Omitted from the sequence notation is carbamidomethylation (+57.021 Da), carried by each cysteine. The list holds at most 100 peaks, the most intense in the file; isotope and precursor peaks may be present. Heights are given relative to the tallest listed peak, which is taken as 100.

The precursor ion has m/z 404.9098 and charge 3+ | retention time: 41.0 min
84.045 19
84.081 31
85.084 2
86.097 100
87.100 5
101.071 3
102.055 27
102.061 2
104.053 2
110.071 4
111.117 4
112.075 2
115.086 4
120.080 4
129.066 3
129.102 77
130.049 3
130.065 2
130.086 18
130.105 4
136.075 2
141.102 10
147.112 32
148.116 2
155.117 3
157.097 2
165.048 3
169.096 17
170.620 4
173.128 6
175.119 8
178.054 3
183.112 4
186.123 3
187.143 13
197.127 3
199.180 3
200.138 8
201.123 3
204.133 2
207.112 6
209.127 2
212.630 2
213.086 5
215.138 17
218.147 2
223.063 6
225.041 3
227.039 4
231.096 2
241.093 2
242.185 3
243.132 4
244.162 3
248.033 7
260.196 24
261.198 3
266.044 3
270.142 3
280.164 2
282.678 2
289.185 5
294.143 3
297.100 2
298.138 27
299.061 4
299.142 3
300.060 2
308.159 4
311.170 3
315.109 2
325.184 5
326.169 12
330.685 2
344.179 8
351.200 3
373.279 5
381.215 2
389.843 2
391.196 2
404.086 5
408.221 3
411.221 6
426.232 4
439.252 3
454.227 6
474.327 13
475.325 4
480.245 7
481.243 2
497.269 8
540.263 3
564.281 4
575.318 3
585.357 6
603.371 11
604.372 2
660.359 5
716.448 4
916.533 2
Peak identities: 147.112: y(1), 260.196: y(2), 373.279: y(3), 187.143: y(3)++, 474.327: y(4), 603.371: y(5), 716.448: y(6), 916.533: y(8), 200.138: b(2), 497.269: b(5), 129.102: y(1)-H2O, 130.086: y(1)-NH3, 242.185: y(2)-H2O, 585.357: y(5)-H2O, 183.112: b(2)-NH3, 280.164: b(3)-NH3, 351.200: b(4)-NH3, 480.245: b(5)-NH3, 298.138: int. PAE, 326.169: int. LET-H2O, 344.179: int. LET, 411.221: int. PAEL, 426.232: int. KPAE, 540.263: int. PAELE, 84.045: immonium E-H2O, 84.081: immonium K-NH3, 86.097: immonium L/I, 102.055: immonium E, 85.084: immonium K-NH3 13C, 87.100: immonium L/I 13C, 148.116: y(1) 13C, 261.198: y(2) 13C, 299.142: int. PAE 13C, 604.372: y(5) 13C
Peptide call: AKPAELETLIK
Estimated probability: 0.98
Lower-ranked matches: none close
PTMs: none | Intensity explained: 66% | Species: Nitrospira moscoviensis | Order not fixed by the main ion series: A1-K2, A4-E5

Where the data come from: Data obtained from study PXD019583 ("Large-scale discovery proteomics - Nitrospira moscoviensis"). The analysed material came from Nitrospira moscoviensis. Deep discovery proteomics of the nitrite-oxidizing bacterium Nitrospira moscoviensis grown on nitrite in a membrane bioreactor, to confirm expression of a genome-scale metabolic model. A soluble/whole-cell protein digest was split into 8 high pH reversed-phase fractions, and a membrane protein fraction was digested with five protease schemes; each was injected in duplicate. Sample conditions: run type: fraction series; strain: M-1; genome: NZ_CP011801.1; material: cells; medium: NOB mineral salts medium with nitrite; setting: membrane bioreactor, steady state; extract: soluble protein fraction, high pH reversed-phase fractionated; fraction: high pH fraction 3. Digestion protease: trypsin. Recorded on Q Exactive.